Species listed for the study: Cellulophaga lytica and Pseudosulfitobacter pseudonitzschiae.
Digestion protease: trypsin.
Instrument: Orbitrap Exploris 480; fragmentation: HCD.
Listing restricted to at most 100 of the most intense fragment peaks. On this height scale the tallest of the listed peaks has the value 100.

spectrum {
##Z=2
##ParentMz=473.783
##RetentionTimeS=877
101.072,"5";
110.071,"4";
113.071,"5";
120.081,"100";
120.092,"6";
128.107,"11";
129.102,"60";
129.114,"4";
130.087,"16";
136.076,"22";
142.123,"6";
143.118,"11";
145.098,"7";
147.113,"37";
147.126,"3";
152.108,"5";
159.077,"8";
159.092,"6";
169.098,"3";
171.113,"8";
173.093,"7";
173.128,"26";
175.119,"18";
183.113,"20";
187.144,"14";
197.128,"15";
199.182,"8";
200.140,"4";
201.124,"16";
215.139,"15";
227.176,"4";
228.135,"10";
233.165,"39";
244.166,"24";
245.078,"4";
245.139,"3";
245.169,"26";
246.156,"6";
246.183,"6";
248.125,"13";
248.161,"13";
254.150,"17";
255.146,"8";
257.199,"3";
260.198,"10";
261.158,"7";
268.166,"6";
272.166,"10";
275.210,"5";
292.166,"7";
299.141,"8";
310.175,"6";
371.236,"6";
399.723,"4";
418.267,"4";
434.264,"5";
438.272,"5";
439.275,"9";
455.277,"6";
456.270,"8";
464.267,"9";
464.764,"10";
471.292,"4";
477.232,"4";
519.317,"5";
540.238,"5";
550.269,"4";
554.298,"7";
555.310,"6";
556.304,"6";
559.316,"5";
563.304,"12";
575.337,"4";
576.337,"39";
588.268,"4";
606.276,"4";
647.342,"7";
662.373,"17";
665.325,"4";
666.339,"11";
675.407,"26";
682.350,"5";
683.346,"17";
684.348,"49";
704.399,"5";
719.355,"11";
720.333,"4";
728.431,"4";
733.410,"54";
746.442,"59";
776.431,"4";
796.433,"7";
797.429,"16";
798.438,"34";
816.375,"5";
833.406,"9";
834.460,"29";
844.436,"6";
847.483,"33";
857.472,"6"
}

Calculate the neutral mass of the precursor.
Neutral mass: 945.551 Da; formula: (m/z − 1.00728) × 2.

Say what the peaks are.
147.113 (y1), 248.161 (y2), 418.267 (y4), 519.317 (y5), 576.337 (y6), 675.407 (y7), 746.442 (y8), 847.483 (y9), 201.124 (b2), 129.102 (y1-H2O), 130.087 (y1-NH3), 559.316 (y6-NH3), 728.431 (y8-H2O), 183.113 (b2-H2O), 254.150 (b3-H2O), 173.128 (a2), 244.166 (a3), 228.135 (internal-AVG)

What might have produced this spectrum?
1) VTAVGTGLTK: 0.99

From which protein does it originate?
Peptidase M14 carboxypeptidase A (Celly_0132, F0RG07, Cellulophaga lytica), residues 581 to 590.